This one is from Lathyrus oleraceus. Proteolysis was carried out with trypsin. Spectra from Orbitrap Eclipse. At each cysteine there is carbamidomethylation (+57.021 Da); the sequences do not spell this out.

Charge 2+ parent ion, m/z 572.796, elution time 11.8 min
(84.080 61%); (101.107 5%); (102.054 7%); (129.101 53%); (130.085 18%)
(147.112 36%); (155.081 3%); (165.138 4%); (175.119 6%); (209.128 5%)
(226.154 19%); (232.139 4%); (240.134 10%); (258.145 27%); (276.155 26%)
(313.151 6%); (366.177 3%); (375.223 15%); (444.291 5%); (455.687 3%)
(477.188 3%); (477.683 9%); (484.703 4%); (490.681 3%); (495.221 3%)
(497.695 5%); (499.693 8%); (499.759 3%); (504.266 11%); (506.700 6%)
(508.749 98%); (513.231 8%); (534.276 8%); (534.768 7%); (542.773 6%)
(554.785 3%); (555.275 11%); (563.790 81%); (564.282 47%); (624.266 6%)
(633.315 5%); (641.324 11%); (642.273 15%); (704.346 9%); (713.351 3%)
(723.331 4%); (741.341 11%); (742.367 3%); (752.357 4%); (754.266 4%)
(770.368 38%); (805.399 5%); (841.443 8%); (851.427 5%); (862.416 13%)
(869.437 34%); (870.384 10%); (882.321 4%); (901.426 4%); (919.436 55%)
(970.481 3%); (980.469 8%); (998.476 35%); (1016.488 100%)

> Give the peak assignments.
y1+ at 147.11 | y2+ at 276.16 | y3+ at 375.22 | y4+ at 504.27 | y6+ at 704.35 | y7+ at 805.40 | y8+ at 862.42 | y9+ at 919.44 | y10+ at 1016.49 | y10++ at 508.75 | b2+ at 226.15 | b7+ at 641.32 | b8+ at 770.37 | b9+ at 869.44 | b10+ at 998.48 | y1-H2O+ at 129.10 | y1-NH3+ at 130.09 | y2-H2O+ at 258.15 | y9-H2O+ at 901.43 | b2-NH3+ at 209.13 | b8-H2O+ at 752.36 | b9-H2O+ at 851.43 | b10-H2O+ at 980.47 | a1+ at 101.11 | a8+ at 742.37 | a9+ at 841.44 | a10+ at 970.48 | precursor-H2O++ at 563.79 | precursor-NH3++ at 564.28 | int. PG at 155.08 | int. PGGT at 313.15 | int. PGGTAE at 513.23 | K-NH3 immonium at 84.08 | E immonium at 102.05

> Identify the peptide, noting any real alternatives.
KPGGTAEEVEK
Confidence: 0.99
Alternative assignments: none close

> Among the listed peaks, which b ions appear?
b2, b7, b8, b9 and b10.

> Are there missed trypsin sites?
No site was missed.

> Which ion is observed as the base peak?
You are looking at y10+ at m/z 1016.488, which corresponds to the last 10 residues (PGGTAEEVEK), charge 1+.